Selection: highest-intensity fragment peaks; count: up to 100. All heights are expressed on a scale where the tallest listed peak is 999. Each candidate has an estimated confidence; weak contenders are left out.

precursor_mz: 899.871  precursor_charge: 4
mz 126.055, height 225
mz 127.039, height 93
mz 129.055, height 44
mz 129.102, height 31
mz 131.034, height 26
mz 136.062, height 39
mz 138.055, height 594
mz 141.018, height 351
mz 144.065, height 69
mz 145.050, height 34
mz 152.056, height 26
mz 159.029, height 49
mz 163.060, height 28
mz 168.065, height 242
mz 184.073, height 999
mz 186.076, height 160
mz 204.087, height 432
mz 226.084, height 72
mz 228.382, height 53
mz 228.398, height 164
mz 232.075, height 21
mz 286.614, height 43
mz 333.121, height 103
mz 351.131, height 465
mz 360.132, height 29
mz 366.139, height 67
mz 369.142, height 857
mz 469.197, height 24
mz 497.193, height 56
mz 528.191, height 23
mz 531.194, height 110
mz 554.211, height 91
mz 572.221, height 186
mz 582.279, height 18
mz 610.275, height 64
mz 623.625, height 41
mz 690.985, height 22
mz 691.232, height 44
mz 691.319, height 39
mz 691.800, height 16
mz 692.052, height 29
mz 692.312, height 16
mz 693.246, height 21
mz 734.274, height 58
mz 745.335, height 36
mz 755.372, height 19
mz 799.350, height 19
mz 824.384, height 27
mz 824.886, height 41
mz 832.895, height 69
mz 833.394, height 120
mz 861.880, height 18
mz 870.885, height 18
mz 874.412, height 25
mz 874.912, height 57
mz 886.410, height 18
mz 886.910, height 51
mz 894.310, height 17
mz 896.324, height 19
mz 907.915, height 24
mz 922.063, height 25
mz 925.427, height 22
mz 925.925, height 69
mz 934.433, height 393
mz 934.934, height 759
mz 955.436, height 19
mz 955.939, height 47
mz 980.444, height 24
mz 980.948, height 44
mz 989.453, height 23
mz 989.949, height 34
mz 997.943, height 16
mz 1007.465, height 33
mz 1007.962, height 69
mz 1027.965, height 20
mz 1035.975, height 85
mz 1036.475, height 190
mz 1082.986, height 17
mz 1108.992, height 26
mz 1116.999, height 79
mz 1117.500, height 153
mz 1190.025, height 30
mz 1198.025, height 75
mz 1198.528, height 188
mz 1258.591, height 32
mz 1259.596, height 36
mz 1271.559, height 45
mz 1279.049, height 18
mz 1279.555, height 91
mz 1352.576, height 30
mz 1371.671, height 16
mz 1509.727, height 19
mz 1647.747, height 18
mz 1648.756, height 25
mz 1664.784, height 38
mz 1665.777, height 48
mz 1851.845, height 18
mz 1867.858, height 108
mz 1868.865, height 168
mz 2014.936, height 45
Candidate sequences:
* C(+57.02)AQHISFSSRN(+1930.69)ETK as its M+1 isotope (prob. 90%)
Mods: carbamidomethylation on C1 and an N-glycan of composition HexNAc4Hex6Fuc1 on N11; Formula: C142H231N27O78S; Matched intensity: 47%; Bonds covered: 4 of 13; Order taken from the database: C1-A2, S6-K14
Assigned peaks: [(934.93, "Y1²⁺ 13C"), (138.06, "HexNAc fragment oxonium"), (204.09, "HexNAc oxonium"), (934.43, "Y1²⁺"), (168.07, "HexNAc-2H2O oxonium"), (1036.48, "Y2²⁺ 13C"), (1198.53, "Y4²⁺ 13C"), (1868.87, "Y1 13C"), (186.08, "HexNAc-H2O oxonium"), (1117.50, "Y3²⁺ 13C"), (833.39, "Y0²⁺ 13C"), (1867.86, "Y1"), (1279.56, "Y5²⁺ 13C"), (1035.98, "Y2²⁺"), (1117.00, "Y3²⁺"), (1198.03, "Y4²⁺"), (832.90, "Y0²⁺"), (1007.96, "Y1+Fuc²⁺ 13C"), (144.07, "HexNAc fragment oxonium"), (366.14, "HexHexNAc oxonium"), (610.28, "b_5"), (497.19, "b_4"), (1665.78, "Y0 13C"), (1271.56, "b_11-NH3"), (691.32, "Y2³⁺ 13C"), (1664.78, "Y0"), (1007.47, "Y1+Fuc²⁺"), (129.10, "y_1-H2O"), (360.13, "b_3"), (1108.99, "Y2+Fuc²⁺"), (469.20, "a_4"), (528.19, "Hex2HexNAc oxonium"), (690.99, "Y2³⁺"), (232.08, "b_2"), (1279.05, "Y5²⁺"), (582.28, "a_5")]

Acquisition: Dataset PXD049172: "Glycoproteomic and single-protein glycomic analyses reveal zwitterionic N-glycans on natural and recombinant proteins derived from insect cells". The study covers Spodoptera frugiperda and Trichoplusia ni. The sample: strain: Sf9; material: whole cell lysate; medium: IPL-41 medium without additives; time: 4 days; extract: tryptic glycopeptides, IP-HILIC enriched; fraction: IP-HILIC fraction 39. Protease for the digest: trypsin. The instrument was Orbitrap Exploris 480.